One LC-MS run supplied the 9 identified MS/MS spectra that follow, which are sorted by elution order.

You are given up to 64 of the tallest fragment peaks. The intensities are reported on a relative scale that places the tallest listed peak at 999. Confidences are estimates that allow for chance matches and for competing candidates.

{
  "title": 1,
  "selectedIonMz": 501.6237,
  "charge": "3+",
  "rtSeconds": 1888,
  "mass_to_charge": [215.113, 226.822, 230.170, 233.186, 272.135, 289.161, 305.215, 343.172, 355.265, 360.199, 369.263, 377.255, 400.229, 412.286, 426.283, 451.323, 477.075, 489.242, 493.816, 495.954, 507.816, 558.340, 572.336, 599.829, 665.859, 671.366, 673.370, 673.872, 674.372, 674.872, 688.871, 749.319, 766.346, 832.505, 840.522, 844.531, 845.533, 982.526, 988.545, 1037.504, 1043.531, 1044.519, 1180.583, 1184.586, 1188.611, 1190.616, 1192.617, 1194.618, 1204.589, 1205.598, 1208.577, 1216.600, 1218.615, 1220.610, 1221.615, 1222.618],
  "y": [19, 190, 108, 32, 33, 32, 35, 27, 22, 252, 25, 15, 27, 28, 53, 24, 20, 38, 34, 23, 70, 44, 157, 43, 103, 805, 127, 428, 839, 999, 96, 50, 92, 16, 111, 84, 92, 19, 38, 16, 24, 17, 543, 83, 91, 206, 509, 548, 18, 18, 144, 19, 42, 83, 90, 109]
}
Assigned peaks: y2-NH3+ 215.113 | y3-NH3+ 272.135 | y3+ 289.161 | whole tag 305.215 | y4-NH3+ 343.172 | y4+ 360.199 | b1++ 369.263 | b2++ 426.283 | y5+ 489.242 | precursor-NH3+++ 495.954 | b3++ 507.816 | b4++ 572.336 | y7-NH3+ 749.319 | y7+ 766.346
Likeliest peptide: (+304.21)-K(+304.21)NYEAGGR (fairly confident)
Chemical formula: C53[13C]14H109N15[15N]4O19
Share of listed intensity explained: 12%
From protein: Uncharacterized protein (Bd0414, Q6MQP6)
Residues: 133-140
Protein's organism: Bdellovibrio bacteriovorus
Order not fixed by the main ion series: G6-R8

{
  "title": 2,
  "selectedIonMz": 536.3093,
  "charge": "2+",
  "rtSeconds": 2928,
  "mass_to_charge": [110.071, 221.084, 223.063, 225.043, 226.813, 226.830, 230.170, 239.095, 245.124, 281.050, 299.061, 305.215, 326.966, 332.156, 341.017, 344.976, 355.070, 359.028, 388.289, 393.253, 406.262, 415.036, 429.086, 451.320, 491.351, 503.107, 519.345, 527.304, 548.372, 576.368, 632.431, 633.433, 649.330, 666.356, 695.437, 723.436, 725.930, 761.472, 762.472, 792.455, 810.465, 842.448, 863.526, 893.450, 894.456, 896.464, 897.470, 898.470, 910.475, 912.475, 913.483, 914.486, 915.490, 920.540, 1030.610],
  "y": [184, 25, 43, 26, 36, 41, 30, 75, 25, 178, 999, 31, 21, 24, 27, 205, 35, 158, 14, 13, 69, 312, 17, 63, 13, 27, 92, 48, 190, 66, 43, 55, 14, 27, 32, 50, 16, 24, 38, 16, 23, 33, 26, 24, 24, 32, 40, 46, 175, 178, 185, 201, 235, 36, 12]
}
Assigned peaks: y2-NH3+ 245.124 | whole tag 305.215 | y3-NH3+ 332.156 | b1+ 406.262 | a2+ 491.351 | b2+ 519.345 | precursor-H2O++ 527.304 | a3+ 548.372 | b3+ 576.368 | y6-NH3+ 649.330 | y6+ 666.356 | a4+ 695.437 | b4+ 723.436 | b5-H2O+ 792.455 | b5+ 810.465
Likeliest peptide: (+304.21)-TIGFSSR (fairly confident)
Chemical formula: C41[13C]7H79N11[15N]2O14
Share of listed intensity explained: 15%
From protein: Lipoprotein releasing system transmembrane protein (Bd1774, Q6MM69)
Residues: 317-323
Protein's organism: Bdellovibrio bacteriovorus
Order not fixed by the main ion series: S6-R7

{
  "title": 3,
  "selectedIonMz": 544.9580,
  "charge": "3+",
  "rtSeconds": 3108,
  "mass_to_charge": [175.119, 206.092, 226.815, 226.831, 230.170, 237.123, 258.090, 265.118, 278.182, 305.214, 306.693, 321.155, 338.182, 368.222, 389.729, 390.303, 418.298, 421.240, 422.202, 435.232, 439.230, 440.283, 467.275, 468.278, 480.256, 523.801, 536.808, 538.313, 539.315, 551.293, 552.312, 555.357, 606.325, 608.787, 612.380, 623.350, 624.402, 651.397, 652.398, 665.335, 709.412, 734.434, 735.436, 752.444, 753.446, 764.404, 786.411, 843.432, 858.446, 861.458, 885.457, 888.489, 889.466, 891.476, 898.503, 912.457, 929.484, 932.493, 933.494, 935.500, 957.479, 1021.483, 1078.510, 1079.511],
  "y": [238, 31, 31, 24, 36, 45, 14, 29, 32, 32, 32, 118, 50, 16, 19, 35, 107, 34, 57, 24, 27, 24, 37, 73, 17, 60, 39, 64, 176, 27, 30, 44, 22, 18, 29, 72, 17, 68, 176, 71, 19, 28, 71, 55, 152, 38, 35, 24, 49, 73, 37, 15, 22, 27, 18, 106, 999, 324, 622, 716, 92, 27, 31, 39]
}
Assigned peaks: y1+ 175.119 | b2++ 278.182 | whole tag 305.214 | b3++ 306.693 | a1+ 390.303 | b1+ 418.298 | b5++ 435.232 | y4+ 480.256 | y5+ 551.293 | b2+ 555.357 | b3+ 612.380 | y6+ 665.335 | y7+ 764.404 | y9+ 1021.483 | y10+ 1078.510 | y10+ M+1 1079.511
Likeliest peptide: (+304.21)-LHGPC(+57.02)VNATGFR (fairly confident)
Chemical formula: C65[13C]7H114N20[15N]2O19S
Share of listed intensity explained: 14%
From protein: 4-hydroxyphenylpyruvate dioxygenase (Bd3543, Q6MHJ8)
Residues: 74-85
Protein's organism: Bdellovibrio bacteriovorus
Order not fixed by the main ion series: P4-C5, T9-F11

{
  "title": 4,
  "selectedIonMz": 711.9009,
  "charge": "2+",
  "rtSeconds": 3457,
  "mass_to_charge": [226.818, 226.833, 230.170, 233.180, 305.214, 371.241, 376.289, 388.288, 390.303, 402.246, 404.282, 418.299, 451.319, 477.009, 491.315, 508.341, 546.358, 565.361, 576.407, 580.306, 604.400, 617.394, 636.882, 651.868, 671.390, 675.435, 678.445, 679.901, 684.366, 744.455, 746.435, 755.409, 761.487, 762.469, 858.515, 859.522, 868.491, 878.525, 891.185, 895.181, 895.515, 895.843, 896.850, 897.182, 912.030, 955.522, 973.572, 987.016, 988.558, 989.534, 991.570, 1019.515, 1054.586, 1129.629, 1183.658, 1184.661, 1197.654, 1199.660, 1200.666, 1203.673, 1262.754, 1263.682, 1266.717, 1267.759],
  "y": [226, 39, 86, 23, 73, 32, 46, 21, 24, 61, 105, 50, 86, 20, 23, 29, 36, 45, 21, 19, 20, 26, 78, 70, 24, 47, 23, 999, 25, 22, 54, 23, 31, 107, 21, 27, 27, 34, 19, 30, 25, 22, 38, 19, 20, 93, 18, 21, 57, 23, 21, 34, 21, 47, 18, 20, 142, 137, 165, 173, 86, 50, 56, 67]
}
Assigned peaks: whole tag 305.214 | y3-CH4SO+ 371.241 | a1+ 376.289 | b1+ 404.282 | b2+ 491.315 | a3+ 576.407 | b3+ 604.400 | b4+ 675.435 | precursor-CH4SO++ 679.901 | y6-CH4SO+ 684.366 | b5-H2O+ 744.455 | y7-CH4SO+ 755.409 | b5+ 762.469 | b6+ 859.522 | y8-CH4SO+ 868.491 | y9-CH4SO+ 955.522 | b7+ 988.558 | y9+ 1019.515
Likeliest peptide: (+304.21)-VSLASPEM(+15.99)IR (fairly confident)
Chemical formula: C55[13C]7H108N14[15N]2O19S
Share of listed intensity explained: 43%
From protein: DNA-directed RNA polymerase subunit beta' (rpoC, Q6MJ10)
Residues: 22-31
Protein's organism: Bdellovibrio bacteriovorus
Order not fixed by the main ion series: M8-R10
Probably co-isolated: (+304.21)-LQAELNK(+304.21), 2+, precursor 712.44. Ions: y1+ 451.319 | b2+ 546.358 | y2+ 565.361 | b3+ 617.394 | y3+ 678.445 | b4+ 746.435 | y5+ 878.525

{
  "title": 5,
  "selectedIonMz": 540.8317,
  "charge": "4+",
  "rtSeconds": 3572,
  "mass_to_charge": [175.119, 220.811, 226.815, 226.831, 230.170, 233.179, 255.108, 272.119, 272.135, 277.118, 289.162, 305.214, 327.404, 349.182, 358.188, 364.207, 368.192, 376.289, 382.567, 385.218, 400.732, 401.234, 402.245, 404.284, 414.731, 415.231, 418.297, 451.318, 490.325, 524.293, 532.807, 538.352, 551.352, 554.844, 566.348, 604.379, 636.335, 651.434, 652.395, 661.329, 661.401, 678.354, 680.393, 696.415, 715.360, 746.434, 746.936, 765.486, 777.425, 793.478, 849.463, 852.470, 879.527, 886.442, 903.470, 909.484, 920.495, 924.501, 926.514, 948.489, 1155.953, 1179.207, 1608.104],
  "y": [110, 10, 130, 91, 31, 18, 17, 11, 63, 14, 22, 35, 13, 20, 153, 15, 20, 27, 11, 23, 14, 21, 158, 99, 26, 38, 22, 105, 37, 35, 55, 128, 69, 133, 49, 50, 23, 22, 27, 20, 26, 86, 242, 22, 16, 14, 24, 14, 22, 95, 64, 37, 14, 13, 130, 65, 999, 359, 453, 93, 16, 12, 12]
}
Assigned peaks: whole tag 305.214 | b1+ 418.297 | y1+ 451.318 | b3++ 490.325 | y2+ 538.352 | b4++ 554.844 | b5++ 604.379 | y3+ 651.434 | b6-H2O++ 652.395 | b6++ 661.401 | b8-H2O++ 746.434 | b8-H2O++ M+1 746.936
Likeliest peptide: (+304.21)-LEK(+304.21)EVNSTISK(+304.21) (fairly confident)
Chemical formula: C77[13C]21H169N17[15N]6O29
Share of listed intensity explained: 13%
From protein: Putative actin-binding protein (Bd0697, Q6MPZ1)
Residues: 86-96
Protein's organism: Bdellovibrio bacteriovorus
Order not fixed by the main ion series: E2-K3, S7-T8

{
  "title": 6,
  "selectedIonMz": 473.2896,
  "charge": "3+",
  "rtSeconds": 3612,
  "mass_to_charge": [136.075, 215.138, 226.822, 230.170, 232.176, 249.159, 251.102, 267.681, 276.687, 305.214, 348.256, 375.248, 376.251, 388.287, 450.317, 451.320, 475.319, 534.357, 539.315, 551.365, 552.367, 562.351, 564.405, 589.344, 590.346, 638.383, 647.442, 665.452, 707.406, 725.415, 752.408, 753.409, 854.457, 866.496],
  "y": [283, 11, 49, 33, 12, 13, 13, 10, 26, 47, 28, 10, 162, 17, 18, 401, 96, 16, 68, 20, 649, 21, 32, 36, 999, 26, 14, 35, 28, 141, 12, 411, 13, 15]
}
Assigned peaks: Y immonium 136.075 | IT internal 215.138 | y2-H2O++ 267.681 | y2++ 276.687 | whole tag 305.214 | a1+ 348.256 | b1+ 376.251 | y1+ 451.320 | b2+ 475.319 | y2-H2O+ 534.357 | y2+ 552.367 | a3+ 562.351 | b3+ 590.346 | y3-H2O+ 647.442 | y3+ 665.452 | a4+ 725.415 | b4+ 753.409 | b5+ 866.496
Likeliest peptide: (+304.21)-AVDYITK(+304.21) (confident)
Chemical formula: C53[13C]14H110N10[15N]4O18
Share of listed intensity explained: 89%
From protein: ATP synthase gamma chain (atpG, Q6MGM6)
Residues: 133-139
Protein's organism: Bdellovibrio bacteriovorus
Order not fixed by the main ion series: none

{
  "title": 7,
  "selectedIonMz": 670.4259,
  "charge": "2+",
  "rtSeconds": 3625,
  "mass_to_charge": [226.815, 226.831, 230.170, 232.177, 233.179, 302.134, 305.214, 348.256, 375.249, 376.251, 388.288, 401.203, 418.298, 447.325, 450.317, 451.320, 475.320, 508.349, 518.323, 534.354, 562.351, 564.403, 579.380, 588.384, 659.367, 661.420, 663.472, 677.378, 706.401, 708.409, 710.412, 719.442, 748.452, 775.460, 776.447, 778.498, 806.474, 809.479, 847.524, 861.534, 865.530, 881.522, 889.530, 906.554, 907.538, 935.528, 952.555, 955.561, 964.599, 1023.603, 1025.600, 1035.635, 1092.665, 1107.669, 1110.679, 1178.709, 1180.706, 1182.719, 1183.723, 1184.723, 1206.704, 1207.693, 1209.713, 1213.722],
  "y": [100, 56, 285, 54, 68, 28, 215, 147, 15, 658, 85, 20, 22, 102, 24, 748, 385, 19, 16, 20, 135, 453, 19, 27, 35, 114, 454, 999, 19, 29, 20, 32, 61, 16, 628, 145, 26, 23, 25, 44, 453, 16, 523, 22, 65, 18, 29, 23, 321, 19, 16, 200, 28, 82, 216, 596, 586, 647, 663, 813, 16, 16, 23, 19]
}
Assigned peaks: VSD internal 302.134 | whole tag 305.214 | a1+ 348.256 | b1+ 376.251 | VSDV internal 401.203 | a2+ 447.325 | y1+ 451.320 | b2+ 475.320 | a3+ 534.354 | b3+ 562.351 | y2+ 564.403 | b4-H2O+ 659.367 | precursor-H2O++ 661.420 | y3+ 663.472 | b4+ 677.378 | a5+ 748.452 | b5+ 776.447 | y4+ 778.498 | y5-H2O+ 847.524 | a6+ 861.534 | y5+ 865.530 | b6+ 889.530 | y6+ 964.599
Likeliest peptide: (+304.21)-AVSDVLK(+304.21) (confident)
Chemical formula: C48[13C]14H108N10[15N]4O17
Share of listed intensity explained: 57%
From protein: Polyribonucleotide nucleotidyltransferase (pnp, Q6MMS2)
Residues: 664-670
Protein's organism: Bdellovibrio bacteriovorus
Order not fixed by the main ion series: none

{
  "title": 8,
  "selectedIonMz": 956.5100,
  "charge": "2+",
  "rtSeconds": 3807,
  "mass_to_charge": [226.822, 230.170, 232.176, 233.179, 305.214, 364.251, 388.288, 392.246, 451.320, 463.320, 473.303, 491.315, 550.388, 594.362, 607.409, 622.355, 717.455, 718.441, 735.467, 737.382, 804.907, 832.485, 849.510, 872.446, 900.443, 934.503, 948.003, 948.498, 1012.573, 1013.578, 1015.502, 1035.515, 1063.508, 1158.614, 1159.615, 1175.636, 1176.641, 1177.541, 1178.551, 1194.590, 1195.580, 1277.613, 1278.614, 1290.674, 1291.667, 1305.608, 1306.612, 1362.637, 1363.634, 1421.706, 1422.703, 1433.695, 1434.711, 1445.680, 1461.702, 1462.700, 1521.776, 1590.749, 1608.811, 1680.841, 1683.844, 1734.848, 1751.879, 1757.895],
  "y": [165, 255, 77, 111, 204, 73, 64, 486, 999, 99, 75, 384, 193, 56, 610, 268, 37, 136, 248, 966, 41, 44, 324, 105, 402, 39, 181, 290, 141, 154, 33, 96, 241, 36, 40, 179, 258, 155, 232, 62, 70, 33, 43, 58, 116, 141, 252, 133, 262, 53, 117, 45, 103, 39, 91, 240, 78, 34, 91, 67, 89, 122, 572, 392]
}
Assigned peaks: whole tag 305.214 | a1+ 364.251 | b1+ 392.246 | y1+ 451.320 | a2+ 463.320 | b2-H2O+ 473.303 | b2+ 491.315 | y2+ 550.388 | a3+ 594.362 | y3+ 607.409 | b3+ 622.355 | y4-H2O+ 717.455 | y4-NH3+ 718.441 | y4+ 735.467 | b4+ 737.382 | y5-NH3+ 832.485 | y5+ 849.510 | a5+ 872.446 | b5+ 900.443 | precursor-NH3++ 948.003 | precursor-NH3++ M+1 948.498 | y6+ 1012.573 | y6+ M+1 1013.578 | a6+ 1035.515 | b6+ 1063.508 | y7-NH3+ 1158.614 | y7-NH3+ M+1 1159.615 | y7+ 1175.636 | y7+ M+1 1176.641 | b7+ 1177.541 | a8+ 1277.613 | a8+ M+1 1278.614 | y8+ 1290.674 | b8+ 1305.608 | b9+ 1362.637 | y9+ 1421.706 | a10+ 1433.695 | b10+ 1461.702
Likeliest peptide: (+304.21)-SVMDYYNQGVK(+304.21) (confident)
Chemical formula: C73[13C]14H136N16[15N]4O25S
Share of listed intensity explained: 68%
From protein: PA14 domain-containing protein (Bd3184, Q6MIH4)
Residues: 96-106
Protein's organism: Bdellovibrio bacteriovorus
Order not fixed by the main ion series: none

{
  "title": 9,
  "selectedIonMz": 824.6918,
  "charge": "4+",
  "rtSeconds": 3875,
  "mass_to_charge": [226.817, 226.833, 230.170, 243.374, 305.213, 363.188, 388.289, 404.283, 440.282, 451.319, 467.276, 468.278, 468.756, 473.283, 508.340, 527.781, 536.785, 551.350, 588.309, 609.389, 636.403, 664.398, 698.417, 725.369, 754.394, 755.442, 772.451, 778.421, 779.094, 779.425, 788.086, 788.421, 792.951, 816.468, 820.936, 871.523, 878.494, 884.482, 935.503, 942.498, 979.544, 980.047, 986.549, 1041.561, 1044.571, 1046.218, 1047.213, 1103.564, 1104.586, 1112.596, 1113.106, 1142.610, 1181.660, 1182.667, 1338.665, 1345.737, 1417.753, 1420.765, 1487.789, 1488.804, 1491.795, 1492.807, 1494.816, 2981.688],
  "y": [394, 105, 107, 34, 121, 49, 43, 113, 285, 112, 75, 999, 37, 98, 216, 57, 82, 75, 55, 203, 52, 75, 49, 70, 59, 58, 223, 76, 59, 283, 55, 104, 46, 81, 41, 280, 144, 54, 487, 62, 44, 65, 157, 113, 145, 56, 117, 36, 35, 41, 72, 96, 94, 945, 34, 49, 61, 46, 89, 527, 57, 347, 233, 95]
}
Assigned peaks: whole tag 305.213 | y6++ 363.188 | b1+ 404.283 | y4+ 473.283 | y9-H2O++ 527.781 | y9++ 536.785 | b2+ 551.350 | y5+ 588.309 | b3+ 698.417 | y6+ 725.369 | b4+ 755.442 | b5+ 884.482 | y8+ 935.503 | b12++ 979.544 | b12++ M+1 980.047 | b14++ 1112.596 | b14++ M+1 1113.106 | y17++ 1142.610 | y11+ 1338.665
Likeliest peptide: (+304.21)-VFFGEQGELVK(+304.21)DEHHPLHDLNAR (confident)
Chemical formula: C136[13C]14H229N37[15N]4O42
Share of listed intensity explained: 19%
From protein: NADH dehydrogenase I chain M (nuoM, Q6MGN7)
Residues: 436-458
Protein's organism: Bdellovibrio bacteriovorus
Order not fixed by the main ion series: G7-D12, E13-H14, P16-L17, L20-R23
Probably co-isolated: (+304.21)-YPVDVYTGK(+304.21), 2+, precursor 825.47. Ions: y1+ 451.319 | y2+ 508.340 | y3+ 609.389 | b3+ 664.398 | y4+ 772.451 | b4+ 779.425 | y5+ 871.523 | b5+ 878.494 | y6+ 986.549 | b6+ 1041.561 | y8+ 1182.667

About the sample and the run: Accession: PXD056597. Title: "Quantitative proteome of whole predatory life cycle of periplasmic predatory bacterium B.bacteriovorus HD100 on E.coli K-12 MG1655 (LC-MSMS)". Sample source (organism): Bdellovibrio bacteriovorus HD100. Experimental condition: strain: HD100 and K-12 MG1655; material: cell pellet; genotype: wild type; medium: Ca/HEPES buffer. The enzyme used for digestion was trypsin. Tandem mass spectra were obtained on Orbitrap Fusion Lumos.